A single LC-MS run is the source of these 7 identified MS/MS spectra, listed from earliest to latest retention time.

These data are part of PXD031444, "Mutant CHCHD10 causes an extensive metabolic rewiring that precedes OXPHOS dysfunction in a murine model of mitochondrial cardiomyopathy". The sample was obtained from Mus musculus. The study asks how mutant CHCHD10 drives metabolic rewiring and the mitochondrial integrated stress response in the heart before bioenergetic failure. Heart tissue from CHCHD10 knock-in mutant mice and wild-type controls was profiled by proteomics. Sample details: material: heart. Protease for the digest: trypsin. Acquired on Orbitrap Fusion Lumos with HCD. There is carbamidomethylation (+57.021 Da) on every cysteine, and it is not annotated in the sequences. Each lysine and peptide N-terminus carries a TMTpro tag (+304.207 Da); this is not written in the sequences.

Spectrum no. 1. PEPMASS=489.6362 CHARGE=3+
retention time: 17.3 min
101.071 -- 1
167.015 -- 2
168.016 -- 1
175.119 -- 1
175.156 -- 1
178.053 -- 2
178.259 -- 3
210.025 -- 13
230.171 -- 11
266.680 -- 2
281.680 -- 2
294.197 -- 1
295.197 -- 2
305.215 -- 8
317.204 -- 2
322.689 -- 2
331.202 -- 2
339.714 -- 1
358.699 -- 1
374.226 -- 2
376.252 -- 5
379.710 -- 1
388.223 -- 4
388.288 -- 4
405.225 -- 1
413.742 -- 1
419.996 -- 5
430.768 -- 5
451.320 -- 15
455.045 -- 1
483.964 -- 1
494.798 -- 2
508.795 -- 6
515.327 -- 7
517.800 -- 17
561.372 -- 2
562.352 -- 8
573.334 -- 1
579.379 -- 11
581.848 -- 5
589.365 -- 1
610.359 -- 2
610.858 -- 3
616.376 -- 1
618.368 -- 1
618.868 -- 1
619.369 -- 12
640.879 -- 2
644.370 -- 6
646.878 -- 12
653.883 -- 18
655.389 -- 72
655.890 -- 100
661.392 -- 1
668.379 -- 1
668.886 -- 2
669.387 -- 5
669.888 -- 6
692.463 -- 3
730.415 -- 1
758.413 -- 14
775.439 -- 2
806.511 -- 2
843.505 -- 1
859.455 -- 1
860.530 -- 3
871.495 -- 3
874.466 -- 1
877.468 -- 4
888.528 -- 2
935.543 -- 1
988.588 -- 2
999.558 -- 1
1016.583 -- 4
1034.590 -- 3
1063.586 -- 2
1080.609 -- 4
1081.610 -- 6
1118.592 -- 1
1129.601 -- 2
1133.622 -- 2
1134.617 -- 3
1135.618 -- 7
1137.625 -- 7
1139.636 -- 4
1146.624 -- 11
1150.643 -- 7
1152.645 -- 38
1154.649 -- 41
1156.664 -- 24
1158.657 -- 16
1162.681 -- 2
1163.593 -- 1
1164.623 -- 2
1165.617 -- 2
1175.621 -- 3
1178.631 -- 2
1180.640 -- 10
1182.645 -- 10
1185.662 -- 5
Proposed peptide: ARENIQK
How sure: confident
PTMs: only the fixed ones; Bonds covered: 6 of 6; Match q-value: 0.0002; Taxon: Mus musculus; Observed mass: 1465.887 Da
Fragment annotation: 101.071 [imm(Q)], 266.680 [b2++], 281.680 [y2-NH3++], 305.215 [tag ion], 322.689 [b3-NH3++], 331.202 [b3++], 376.252 [b1], 379.710 [b4-NH3++], 388.223 [b4++], 451.320 [y1], 483.964 [p-NH3+++], 508.795 [b6++], 515.327 [b2-NH3], 561.372 [y2-H2O], 562.352 [y2-NH3], 579.379 [y2], 644.370 [b3-NH3], 661.392 [b3], 692.463 [y3], 758.413 [b4-NH3], 775.439 [b4], 806.511 [y4], 860.530 [a5], 871.495 [b5-NH3], 888.528 [b5], 935.543 [y5], 988.588 [a6], 999.558 [b6-NH3], 1016.583 [b6]

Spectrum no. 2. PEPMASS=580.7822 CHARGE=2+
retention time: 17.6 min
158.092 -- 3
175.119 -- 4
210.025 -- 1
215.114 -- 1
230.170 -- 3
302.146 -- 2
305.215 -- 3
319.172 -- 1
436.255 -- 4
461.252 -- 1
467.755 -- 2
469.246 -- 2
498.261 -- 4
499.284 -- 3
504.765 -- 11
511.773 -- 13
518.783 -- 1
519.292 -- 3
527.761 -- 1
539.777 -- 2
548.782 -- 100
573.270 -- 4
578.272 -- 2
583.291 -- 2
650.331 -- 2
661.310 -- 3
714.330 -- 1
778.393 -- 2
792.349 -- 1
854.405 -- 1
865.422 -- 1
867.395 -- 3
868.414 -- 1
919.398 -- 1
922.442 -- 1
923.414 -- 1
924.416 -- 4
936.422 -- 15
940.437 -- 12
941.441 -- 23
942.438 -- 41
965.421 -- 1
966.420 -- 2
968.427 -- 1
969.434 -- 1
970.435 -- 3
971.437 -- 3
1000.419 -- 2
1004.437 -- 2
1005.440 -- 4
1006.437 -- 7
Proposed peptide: MM[Oxidation]MQSGR
How sure: probable
PTMs: oxidation on M2; Bonds covered: 5 of 6; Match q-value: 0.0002; Observed mass: 1159.550 Da
Fragment annotation: 158.092 [y1-NH3], 175.119 [y1], 215.114 [y2-NH3], 302.146 [y3-NH3], 305.215 [tag ion], 319.172 [y3], 436.255 [b1], 519.292 [b2-CH4SO], 548.782 [p-CH4SO++], 578.272 [y5], 583.291 [b2], 650.331 [b3-CH4SO], 661.310 [y6-CH4SO], 714.330 [b3], 778.393 [b4-CH4SO], 865.422 [b5-CH4SO], 922.442 [b6-CH4SO], 968.427 [b6-H2O], 969.434 [b6-H2O isotope]

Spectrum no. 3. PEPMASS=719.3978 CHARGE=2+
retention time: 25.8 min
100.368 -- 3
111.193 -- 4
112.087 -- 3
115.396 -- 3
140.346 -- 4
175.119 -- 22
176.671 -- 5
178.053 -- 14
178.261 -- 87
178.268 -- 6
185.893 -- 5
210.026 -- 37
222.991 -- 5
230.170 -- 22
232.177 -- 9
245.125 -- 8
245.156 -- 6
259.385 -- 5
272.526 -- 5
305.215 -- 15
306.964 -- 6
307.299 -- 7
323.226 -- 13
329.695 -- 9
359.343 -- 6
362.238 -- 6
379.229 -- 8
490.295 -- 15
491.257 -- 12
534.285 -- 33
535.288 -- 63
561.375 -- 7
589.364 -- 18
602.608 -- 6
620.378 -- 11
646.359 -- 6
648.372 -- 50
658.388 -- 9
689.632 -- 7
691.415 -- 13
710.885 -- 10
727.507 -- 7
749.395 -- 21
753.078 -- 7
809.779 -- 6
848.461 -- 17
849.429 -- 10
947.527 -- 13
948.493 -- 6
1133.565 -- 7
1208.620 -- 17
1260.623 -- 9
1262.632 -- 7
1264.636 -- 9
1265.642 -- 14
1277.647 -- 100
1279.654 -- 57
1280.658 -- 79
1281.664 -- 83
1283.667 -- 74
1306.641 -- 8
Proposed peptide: GQVCVVTGASR
How sure: probable
PTMs: only the fixed ones; Bonds covered: 7 of 10; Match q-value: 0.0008; Taxon: Mus musculus; Observed mass: 1436.781 Da
Fragment annotation: 112.087 [imm(R-NH3)], 175.119 [y1], 245.125 [y2-NH3], 305.215 [tag ion], 362.238 [b1], 490.295 [b2], 491.257 [y5], 561.375 [a3], 589.364 [b3], 710.885 [p-NH3++], 749.395 [b4], 848.461 [b5], 849.429 [y8], 947.527 [b6], 948.493 [y9]

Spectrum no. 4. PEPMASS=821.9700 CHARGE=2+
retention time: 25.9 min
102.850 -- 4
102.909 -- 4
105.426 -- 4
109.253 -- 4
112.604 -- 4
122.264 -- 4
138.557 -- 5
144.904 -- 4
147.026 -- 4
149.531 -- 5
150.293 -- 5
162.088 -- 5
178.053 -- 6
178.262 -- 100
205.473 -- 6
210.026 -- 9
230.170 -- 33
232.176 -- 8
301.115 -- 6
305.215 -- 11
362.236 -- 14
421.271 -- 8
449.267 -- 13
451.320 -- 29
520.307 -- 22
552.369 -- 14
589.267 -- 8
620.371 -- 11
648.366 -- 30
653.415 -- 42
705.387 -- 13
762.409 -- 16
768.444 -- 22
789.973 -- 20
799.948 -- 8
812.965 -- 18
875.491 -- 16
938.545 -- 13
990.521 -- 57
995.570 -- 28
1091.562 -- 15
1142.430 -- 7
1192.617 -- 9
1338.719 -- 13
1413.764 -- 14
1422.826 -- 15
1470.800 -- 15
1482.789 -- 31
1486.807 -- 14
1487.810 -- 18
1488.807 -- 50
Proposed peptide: GSAQGGLDTTK
How sure: confident
PTMs: only the fixed ones; Bonds covered: 10 of 10; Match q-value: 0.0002; Taxon: Mus musculus; Observed mass: 1641.925 Da
Fragment annotation: 305.215 [tag ion], 362.236 [b1], 421.271 [a2], 449.267 [b2], 451.320 [y1], 520.307 [b3], 552.369 [y2], 620.371 [a4], 648.366 [b4], 653.415 [y3], 705.387 [b5], 762.409 [b6], 768.444 [y4], 812.965 [p-H2O++], 875.491 [b7], 938.545 [y6], 990.521 [b8], 995.570 [y7], 1091.562 [b9], 1192.617 [b10]

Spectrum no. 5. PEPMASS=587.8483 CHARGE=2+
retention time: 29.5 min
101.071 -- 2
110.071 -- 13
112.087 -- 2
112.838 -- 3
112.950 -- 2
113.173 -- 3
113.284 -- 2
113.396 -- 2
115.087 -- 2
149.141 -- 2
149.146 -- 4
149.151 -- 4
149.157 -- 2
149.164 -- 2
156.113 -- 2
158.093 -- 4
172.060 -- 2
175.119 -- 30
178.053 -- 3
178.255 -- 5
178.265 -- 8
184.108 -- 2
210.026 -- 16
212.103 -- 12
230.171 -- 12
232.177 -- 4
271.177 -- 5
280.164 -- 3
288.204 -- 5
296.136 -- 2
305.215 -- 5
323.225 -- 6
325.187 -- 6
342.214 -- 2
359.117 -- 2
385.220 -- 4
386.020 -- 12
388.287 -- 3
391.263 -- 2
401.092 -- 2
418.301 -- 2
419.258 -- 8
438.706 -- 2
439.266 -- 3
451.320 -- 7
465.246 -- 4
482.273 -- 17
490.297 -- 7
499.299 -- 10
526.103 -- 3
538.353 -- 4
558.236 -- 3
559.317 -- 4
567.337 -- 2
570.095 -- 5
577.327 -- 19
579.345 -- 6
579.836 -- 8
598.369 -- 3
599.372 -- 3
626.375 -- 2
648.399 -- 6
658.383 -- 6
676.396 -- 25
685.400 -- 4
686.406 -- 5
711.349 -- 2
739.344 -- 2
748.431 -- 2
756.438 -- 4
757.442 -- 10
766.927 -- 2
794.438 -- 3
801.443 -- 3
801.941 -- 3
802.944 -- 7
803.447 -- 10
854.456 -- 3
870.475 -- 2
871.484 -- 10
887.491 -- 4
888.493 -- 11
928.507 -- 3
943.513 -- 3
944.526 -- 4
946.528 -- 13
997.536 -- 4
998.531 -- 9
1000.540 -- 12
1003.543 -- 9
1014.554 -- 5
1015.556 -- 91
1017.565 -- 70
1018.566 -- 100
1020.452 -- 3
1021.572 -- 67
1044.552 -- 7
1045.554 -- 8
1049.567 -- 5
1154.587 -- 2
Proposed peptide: NASVPNLR
How sure: confident
PTMs: only the fixed ones; Bonds covered: 6 of 7; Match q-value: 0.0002; Taxon: Mus musculus; Observed mass: 1173.682 Da
Fragment annotation: 112.087 [imm(R-NH3)], 158.093 [y1-NH3], 175.119 [y1], 271.177 [y2-NH3], 288.204 [y2], 305.215 [tag ion], 385.220 [y3-NH3], 391.263 [a1], 419.258 [b1], 482.273 [y4-NH3], 490.297 [b2], 499.299 [y4], 559.317 [b3-H2O], 577.327 [b3], 598.369 [y5], 648.399 [a4], 658.383 [b4-H2O], 676.396 [b4], 685.400 [y6], 756.438 [y7], 887.491 [b6]

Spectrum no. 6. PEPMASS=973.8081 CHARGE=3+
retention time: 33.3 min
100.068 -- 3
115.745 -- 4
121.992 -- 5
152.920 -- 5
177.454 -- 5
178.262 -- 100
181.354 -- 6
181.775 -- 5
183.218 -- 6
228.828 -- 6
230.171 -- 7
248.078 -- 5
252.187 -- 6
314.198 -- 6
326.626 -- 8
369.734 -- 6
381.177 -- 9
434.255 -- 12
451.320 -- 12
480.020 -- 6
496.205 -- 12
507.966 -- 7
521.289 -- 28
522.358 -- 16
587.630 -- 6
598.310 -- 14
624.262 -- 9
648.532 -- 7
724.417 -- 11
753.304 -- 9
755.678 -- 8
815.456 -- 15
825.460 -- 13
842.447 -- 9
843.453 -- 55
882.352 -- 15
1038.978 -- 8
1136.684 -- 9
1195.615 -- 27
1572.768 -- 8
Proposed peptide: ESPPQPPADDGAEEPGSETSDAK
How sure: probable
PTMs: only the fixed ones; Bonds covered: 8 of 22; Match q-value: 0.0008; Taxon: Mus musculus; Observed mass: 2918.402 Da
Fragment annotation: 381.177 [internal-PPAD], 434.255 [b1], 451.320 [y1], 496.205 [internal-PPADD], 521.289 [b2], 522.358 [y2], 598.310 [y9++], 724.417 [y4], 815.456 [a5], 825.460 [y5], 843.453 [b5], 1038.978 [y18++], 1195.615 [y9]

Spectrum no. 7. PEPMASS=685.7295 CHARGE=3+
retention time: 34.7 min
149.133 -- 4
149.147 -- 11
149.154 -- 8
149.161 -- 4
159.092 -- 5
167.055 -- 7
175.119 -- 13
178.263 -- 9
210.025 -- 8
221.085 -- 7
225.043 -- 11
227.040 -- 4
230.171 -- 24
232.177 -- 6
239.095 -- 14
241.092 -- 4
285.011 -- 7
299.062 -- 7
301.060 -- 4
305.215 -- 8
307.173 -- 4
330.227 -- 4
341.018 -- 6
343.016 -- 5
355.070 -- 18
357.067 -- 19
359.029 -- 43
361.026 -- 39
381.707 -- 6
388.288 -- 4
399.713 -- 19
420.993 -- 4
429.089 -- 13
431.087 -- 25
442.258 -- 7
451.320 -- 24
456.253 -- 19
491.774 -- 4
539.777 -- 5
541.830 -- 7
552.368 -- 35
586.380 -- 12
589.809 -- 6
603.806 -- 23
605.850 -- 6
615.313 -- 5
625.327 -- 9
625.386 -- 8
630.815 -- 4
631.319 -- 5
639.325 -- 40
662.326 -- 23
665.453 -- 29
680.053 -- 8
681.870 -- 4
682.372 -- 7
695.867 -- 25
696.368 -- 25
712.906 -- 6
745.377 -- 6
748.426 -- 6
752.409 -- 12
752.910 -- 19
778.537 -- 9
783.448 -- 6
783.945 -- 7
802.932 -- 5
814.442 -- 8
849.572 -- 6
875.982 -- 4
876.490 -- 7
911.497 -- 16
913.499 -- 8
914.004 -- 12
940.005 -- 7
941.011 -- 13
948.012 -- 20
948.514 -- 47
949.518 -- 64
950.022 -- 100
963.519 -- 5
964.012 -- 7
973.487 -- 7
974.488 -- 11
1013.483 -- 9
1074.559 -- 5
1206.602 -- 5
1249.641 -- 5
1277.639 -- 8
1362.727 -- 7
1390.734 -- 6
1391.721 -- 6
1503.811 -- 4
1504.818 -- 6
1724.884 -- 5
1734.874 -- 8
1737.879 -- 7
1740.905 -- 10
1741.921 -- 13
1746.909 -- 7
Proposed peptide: GERDSQTQAILTK
How sure: confident
PTMs: only the fixed ones; Bonds covered: 7 of 12; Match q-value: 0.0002; Taxon: Mus musculus; Observed mass: 2054.167 Da
Fragment annotation: 305.215 [tag ion], 381.707 [b4++], 451.320 [y1], 539.777 [b7++], 552.368 [y2], 603.806 [b8++], 630.815 [b9-NH3++], 631.319 [b9-NH3++ isotope], 639.325 [b9++], 665.453 [y3], 680.053 [p-NH3+++], 695.867 [b10++], 696.368 [b10++ isotope], 745.377 [b4-NH3], 752.409 [b11++], 752.910 [b11++ isotope], 778.537 [y4], 802.932 [b12++], 849.572 [y5], 1206.602 [b8], 1249.641 [a9], 1277.639 [b9], 1362.727 [a10], 1390.734 [b10], 1503.811 [b11], 1504.818 [b11 isotope]